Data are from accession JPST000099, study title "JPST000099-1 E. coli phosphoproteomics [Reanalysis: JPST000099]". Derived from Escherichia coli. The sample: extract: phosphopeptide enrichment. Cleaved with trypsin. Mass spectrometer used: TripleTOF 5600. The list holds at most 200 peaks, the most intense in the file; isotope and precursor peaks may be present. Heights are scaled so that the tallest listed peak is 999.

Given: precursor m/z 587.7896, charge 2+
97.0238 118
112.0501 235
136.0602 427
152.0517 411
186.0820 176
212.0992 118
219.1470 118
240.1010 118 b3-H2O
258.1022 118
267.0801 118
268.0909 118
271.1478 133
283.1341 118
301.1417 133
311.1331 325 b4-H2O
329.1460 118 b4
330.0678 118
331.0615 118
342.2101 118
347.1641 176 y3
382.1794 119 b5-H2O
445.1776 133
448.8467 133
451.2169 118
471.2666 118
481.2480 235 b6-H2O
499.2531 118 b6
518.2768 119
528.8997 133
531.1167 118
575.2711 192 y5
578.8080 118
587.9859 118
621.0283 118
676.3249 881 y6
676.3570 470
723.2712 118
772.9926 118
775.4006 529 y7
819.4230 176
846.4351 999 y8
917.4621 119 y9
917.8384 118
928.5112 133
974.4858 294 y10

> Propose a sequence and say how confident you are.
EAGAAVTLDGDR 99%